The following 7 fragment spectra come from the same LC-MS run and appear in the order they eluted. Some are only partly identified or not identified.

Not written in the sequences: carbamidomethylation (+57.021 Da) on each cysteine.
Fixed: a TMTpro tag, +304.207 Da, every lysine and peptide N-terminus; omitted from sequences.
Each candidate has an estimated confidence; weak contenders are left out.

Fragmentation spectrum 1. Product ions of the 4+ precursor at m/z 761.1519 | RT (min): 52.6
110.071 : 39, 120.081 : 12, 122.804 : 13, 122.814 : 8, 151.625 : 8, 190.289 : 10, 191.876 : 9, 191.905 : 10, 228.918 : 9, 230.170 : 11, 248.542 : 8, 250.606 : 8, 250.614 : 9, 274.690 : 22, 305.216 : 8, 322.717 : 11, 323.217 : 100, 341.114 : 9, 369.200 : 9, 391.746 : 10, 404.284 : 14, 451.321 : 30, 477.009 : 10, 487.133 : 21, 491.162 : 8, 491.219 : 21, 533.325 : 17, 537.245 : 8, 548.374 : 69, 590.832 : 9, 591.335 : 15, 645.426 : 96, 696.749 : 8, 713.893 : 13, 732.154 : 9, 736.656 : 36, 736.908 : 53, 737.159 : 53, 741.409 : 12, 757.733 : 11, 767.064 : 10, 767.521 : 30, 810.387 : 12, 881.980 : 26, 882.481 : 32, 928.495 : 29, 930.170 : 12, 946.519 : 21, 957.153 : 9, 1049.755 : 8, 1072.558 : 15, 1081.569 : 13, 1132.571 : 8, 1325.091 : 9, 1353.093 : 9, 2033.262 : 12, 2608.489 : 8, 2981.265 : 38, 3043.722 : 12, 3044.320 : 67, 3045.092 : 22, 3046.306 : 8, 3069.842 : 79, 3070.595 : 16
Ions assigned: 110.071: H immonium; 274.690: y2^2+; 305.216: whole tag; 323.217: y3^2+; 391.746: y4^2+; 404.284: b1; 451.321: y1; 533.325: b2; 537.245: int(PSGASH); 548.374: y2; 591.335: y9^2+; 645.426: y3; 736.656: precursor-H3PO4^4+; 736.908: precursor-H3PO4^4+ M+1; 737.159: precursor-H3PO4^4+ M+2; 881.980: b11-H3PO4^2+; 882.481: b11-H3PO4^2+ M+1; 946.519: b6; 1081.569: b16-H3PO4^2+
Assignment: VELGQN[Deamidated]GEEKS[Phospho]PSGASHPPK
Reliability: strong, 90%
Lower-ranked matches: none close
Neutral mass: 3040.578 Da; Stretches of unproven order: L3-N6, G7-S11, P12-S16

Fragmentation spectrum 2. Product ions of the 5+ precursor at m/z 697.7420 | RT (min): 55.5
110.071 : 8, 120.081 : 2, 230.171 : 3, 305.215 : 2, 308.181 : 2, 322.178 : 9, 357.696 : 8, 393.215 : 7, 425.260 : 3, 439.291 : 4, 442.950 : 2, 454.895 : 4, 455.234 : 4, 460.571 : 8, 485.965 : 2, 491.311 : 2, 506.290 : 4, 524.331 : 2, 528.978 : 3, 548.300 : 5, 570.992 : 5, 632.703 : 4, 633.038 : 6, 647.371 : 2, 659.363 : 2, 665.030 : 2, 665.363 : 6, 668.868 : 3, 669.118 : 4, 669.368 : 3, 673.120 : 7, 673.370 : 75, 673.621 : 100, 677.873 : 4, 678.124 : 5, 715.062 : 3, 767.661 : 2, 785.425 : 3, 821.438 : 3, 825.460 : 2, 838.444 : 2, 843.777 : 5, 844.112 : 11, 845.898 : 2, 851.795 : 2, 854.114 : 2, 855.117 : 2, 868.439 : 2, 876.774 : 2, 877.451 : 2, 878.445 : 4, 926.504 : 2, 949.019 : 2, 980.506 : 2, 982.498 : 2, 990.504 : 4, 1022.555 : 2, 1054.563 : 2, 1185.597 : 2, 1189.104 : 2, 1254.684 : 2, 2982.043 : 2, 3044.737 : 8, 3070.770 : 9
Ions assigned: 110.071: H immonium; 120.081: F immonium; 305.215: whole tag; 322.178: b3^2+; 357.696: b4^2+; 393.215: b5^2+; 425.260: y3; 506.290: b2; 524.331: y4; 785.425: b5; 825.460: y7; 845.898: b15-H3PO4^2+; 868.439: y16-H2O^2+; 877.451: y16^2+; 926.504: y8; 990.504: y18^2+; 1054.563: y9; 1254.684: y11
Assignment: SNHAAPSSNAS[Phospho]PPEGFASHSLQTSDVVIHR
Reliability: weak, 55%
Lower-ranked matches: SNHAAPS[Phospho]SNASPPEGFASHSLQTSDVVIHR - very weak, 20%; SNHAAPSS[Phospho]NASPPEGFASHSLQTSDVVIHR - very weak, 15%
Too few site-determining ions to place the modification firmly.
Neutral mass: 3483.674 Da

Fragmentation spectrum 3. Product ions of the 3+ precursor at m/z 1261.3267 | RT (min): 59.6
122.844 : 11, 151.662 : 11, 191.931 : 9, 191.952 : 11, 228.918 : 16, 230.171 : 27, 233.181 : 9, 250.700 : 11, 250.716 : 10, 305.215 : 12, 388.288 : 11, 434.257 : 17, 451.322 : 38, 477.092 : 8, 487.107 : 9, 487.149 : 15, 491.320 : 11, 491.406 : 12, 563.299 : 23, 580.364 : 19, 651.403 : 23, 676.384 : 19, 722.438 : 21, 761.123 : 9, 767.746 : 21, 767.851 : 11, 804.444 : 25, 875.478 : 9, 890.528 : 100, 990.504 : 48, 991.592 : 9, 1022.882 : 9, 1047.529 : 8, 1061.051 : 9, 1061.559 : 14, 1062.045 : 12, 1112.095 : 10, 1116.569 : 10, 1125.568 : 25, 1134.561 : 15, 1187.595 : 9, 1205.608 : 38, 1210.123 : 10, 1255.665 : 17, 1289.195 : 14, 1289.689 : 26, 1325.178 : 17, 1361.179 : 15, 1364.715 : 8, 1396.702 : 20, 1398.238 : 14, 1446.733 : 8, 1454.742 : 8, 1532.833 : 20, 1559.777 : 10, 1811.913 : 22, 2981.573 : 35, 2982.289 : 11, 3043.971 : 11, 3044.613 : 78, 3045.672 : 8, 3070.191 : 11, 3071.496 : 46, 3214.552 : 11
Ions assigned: 305.215: whole tag; 434.257: b1; 451.322: y1; 563.299: b2; 580.364: y2; 651.403: y3; 676.384: b3; 722.438: y4; 804.444: b4; 875.478: b5; 890.528: y6; 990.504: b6; 991.592: y7; 1047.529: b7; 1061.051: b15^2+; 1061.559: b15^2+ M+1; 1112.095: y17^2+; 1116.569: b8-H2O; 1125.568: b16^2+; 1134.561: b8; 1187.595: b9-H2O; 1205.608: b9; 1255.665: precursor-NH3^3+; 1289.195: y21^2+; 1289.689: y21^2+ M+1; 1325.178: b21^2+; 1364.715: y12; 1446.733: b24^2+; 1532.833: y14; 1559.777: b13
Assignment: EELQAN[Deamidated]GSAPAADKEEPASGSAATPAAAEK
Reliability: very strong, 99%
Lower-ranked matches: none close
Neutral mass: 3780.958 Da; Stretches of unproven order: P10-D13, K14-E15, P17-A18, S19-S21, P25-A26

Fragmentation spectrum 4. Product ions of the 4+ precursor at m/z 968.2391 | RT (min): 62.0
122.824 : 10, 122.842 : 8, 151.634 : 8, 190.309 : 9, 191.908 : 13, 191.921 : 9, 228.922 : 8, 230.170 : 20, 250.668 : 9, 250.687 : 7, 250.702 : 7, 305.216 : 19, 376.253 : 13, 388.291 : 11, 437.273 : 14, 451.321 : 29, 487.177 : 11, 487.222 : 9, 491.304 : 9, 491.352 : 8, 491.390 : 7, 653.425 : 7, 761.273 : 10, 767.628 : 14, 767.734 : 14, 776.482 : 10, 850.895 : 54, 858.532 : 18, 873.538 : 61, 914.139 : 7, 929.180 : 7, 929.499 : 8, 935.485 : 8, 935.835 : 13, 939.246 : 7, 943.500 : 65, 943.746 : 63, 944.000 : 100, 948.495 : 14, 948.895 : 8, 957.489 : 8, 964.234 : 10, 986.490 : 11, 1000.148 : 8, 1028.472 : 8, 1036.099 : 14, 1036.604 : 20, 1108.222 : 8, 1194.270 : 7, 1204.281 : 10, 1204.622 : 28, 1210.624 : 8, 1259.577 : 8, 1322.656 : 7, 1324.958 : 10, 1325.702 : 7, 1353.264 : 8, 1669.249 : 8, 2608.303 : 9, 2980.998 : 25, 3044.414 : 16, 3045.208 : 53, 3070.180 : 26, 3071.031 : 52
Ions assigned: 305.216: whole tag; 376.253: b1; 437.273: y5^2+; 451.321: y1; 653.425: y6^2+; 776.482: y4; 850.895: b13-H3PO4^2+; 858.532: y10^2+; 873.538: y5; 943.500: precursor-H3PO4^4+; 943.746: precursor-H3PO4^4+ M+1; 944.000: precursor-H3PO4^4+ M+2; 986.490: b6; 1028.472: b16-H3PO4^2+; 1036.099: y13^2+; 1036.604: y13^2+ M+1; 1259.577: b9
Assignment: AQEHTDTGDRSES[Phospho]PEEPALEKPPLDK selected as M+1
Reliability: strong, 85%
Lower-ranked matches: none close
Neutral mass: 3868.927 Da (M+1 peak); Stretches of unproven order: Q2-D6, T7-D9, R10-S13, P14-E16, P17-E20, P23-D25

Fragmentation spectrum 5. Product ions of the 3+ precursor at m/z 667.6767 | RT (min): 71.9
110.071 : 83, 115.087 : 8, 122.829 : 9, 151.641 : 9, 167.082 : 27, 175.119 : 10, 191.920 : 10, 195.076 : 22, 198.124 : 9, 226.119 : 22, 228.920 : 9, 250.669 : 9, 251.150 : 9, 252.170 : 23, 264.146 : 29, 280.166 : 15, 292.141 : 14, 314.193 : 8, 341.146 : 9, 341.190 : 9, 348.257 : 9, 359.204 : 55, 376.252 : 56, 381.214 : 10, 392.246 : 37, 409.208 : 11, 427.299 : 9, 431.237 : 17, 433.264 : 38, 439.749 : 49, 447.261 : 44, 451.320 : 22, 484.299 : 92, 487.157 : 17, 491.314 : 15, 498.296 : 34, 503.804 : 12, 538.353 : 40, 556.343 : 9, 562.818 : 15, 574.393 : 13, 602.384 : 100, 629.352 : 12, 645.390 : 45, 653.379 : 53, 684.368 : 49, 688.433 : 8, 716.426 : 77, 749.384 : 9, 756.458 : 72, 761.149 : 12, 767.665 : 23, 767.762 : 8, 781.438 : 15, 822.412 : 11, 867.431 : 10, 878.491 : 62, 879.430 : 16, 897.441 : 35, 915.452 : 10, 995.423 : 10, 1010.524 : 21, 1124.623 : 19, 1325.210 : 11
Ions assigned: 110.071: H immonium; 175.119: y1; 292.141: int(PGH); 341.190: y3-H2O; 359.204: y3; 392.246: b1; 447.261: b6^2+; 503.804: b7^2+; 574.393: a3; 602.384: b3; 684.368: y6; 756.458: b5; 897.441: y9-H3PO4; 995.423: y9; 1010.524: y10-H3PO4
Assignment: SPLPGHLGSS[Phospho]PLDSPR
Reliability: strong, 85%
Lower-ranked matches: SPLPGHLGS[Phospho]SPLDSPR - very weak, 15%
Too few site-determining ions to place the modification firmly.
Neutral mass: 2000.008 Da; Termini: one end was not made by the enzyme; Stretches of unproven order: P2-L3, P4-G5, G8-S10, P11-D13, S14-P15

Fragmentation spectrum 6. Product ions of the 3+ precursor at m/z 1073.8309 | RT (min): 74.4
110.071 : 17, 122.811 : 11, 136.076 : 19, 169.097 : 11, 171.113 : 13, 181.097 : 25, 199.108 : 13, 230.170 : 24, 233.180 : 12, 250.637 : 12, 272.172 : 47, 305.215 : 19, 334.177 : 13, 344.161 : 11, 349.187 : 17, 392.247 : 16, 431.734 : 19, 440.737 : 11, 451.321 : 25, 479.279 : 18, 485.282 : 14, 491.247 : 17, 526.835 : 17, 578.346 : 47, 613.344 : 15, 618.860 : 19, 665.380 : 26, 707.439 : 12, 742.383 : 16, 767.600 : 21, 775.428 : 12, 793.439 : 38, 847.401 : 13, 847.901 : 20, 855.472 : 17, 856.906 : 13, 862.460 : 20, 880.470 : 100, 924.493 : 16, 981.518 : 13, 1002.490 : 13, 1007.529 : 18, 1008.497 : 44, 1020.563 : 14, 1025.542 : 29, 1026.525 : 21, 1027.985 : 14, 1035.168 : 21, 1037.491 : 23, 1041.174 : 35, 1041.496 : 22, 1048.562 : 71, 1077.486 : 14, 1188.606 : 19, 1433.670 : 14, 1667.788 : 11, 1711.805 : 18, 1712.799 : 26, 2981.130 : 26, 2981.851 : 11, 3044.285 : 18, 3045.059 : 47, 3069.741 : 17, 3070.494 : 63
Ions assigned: 110.071: H immonium; 136.076: Y immonium; 169.097: int(PA); 171.113: int(PT-CO); 181.097: int(PT-H2O); 199.108: int(PT); 272.172: y2; 305.215: whole tag; 392.247: b1; 479.279: b2; 485.282: y4; 578.346: b3; 613.344: y5; 665.380: b4; 742.383: y6; 775.428: b5-H2O; 793.439: b5; 855.472: y7; 862.460: b6-H2O; 880.470: b6; 924.493: y8-H3PO4; 1020.563: a8; 1025.542: y9-H3PO4; 1048.562: b8; 1188.606: y10-H3PO4; 1711.805: y15-H3PO4; 1712.799: y15-H3PO4 M+1
Assignment: SSVSQSPAPTYPSDSHYTS[Phospho]LEQNVPR selected as M+1
Reliability: strong, 95%
Lower-ranked matches: none close
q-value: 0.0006; Neutral mass: 3218.471 Da (M+1 peak); Stretches of unproven order: P7-A8, P9-S19, N23-V24, P25-R26

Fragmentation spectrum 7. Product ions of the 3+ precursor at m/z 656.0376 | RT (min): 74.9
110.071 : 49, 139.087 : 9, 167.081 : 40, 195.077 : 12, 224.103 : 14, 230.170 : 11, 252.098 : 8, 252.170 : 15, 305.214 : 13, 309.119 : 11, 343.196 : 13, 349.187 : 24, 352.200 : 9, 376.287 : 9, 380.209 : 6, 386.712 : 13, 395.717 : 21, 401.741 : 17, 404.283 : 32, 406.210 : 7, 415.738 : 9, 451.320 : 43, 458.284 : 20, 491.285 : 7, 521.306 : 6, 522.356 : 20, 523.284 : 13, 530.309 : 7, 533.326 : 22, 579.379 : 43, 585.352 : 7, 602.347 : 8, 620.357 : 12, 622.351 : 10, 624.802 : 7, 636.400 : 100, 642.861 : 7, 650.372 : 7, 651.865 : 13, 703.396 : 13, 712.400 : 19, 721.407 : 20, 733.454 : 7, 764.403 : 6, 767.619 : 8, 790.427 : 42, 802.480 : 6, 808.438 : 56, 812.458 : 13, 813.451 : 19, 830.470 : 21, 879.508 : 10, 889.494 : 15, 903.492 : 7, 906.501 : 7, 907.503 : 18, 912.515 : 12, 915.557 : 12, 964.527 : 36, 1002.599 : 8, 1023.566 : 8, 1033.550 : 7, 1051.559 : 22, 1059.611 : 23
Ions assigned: 139.087: int(S[Dehydrated]P-CO); 167.081: int(S[Dehydrated]P); 224.103: int(S[Dehydrated]PG); 305.214: whole tag; 376.287: a1; 401.741: y6^2+; 404.283: b1; 451.320: y1; 458.284: y7^2+; 521.306: y9-H2O^2+; 522.356: y2; 530.309: y9^2+; 533.326: b2; 579.379: y3; 602.347: b3-H2O; 620.357: b3; 636.400: y4; 650.372: precursor-NH3^3+; 703.396: b4-H2O; 721.407: b4; 733.454: y5; 790.427: b5-H2O; 802.480: y6; 808.438: b5; 879.508: a6; 889.494: b6-H2O; 907.503: b6; 915.557: y7; 964.527: b7; 1002.599: y8; 1023.566: a8; 1033.550: b8-H2O; 1051.559: b8; 1059.611: y9
Assignment: VESTSVGSIS[Dehydrated]PGGAK
Reliability: strong, 90%
Lower-ranked matches: none close
Neutral mass: 1965.091 Da; Stretches of unproven order: none

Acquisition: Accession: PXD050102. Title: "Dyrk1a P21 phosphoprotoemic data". Sample origin: Mus musculus. Conditions of this sample: material: whole brain; time: postnatal day 21; extract: phosphopeptide immunoaffinity enrichment. Digest: trypsin. Peptides were fragmented with HCD and the spectra were recorded on Orbitrap Fusion.